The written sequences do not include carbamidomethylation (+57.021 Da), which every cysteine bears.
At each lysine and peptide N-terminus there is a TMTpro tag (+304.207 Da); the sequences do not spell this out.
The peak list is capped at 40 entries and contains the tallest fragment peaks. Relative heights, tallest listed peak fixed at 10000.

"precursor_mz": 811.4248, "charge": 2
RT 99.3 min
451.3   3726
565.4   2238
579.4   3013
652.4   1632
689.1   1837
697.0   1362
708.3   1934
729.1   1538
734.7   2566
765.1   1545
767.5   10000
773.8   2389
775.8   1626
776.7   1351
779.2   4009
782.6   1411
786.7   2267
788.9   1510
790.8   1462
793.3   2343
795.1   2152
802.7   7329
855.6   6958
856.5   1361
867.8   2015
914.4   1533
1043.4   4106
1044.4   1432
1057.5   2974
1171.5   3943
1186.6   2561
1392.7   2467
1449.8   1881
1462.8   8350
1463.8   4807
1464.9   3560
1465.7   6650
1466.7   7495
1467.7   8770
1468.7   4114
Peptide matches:
#1 MESDFEQK (very strong)
PTMs: only the fixed ones
Calculated monoisotopic mass: 1620.8315 Da
Error: +2.2 ppm
Intensity explained: 41%
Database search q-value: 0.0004
Protein match: Protein diaphanous homolog 1 (DIAPH1, O60610)
Protein positions: 505-512
Organism: Homo sapiens
Precursor neutral mass: 1620.835 Da
Ions assigned: y1 +K = 451.3, y2 +Q = 579.4, y3 +E = 708.3, y4 +F = 855.6, y6 +SD = 1057.5, y7 +E = 1186.6, b2 +ME = 565.4, b3 +S = 652.4, b4 +D = 767.5, b5 +F = 914.4, b6 +E = 1043.4, b7 +Q = 1171.5, precursor-18^2+ = 802.7, y4 iso1 = 856.5, b6 iso1 = 1044.4

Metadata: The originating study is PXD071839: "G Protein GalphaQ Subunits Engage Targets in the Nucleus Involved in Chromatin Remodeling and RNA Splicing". The sample originates from Homo sapiens. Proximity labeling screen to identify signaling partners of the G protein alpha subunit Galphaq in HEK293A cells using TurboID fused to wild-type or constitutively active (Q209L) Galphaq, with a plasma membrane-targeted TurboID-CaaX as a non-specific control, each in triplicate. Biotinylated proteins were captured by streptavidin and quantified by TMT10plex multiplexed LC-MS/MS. Conditions of this sample: strain: HEK293A; material: cells; extract: streptavidin pulldown of biotinylated proteins; multiplexed conditions: Galphaq(Q209L)-TurboID, Galphaq(wild type)-TurboID, TurboID-CaaX control. The peptides come from proteins digested with trypsin. Instrument used: Orbitrap Fusion. Fragmentation used: CID. The fragment scans are low resolution (about ±0.5 m/z).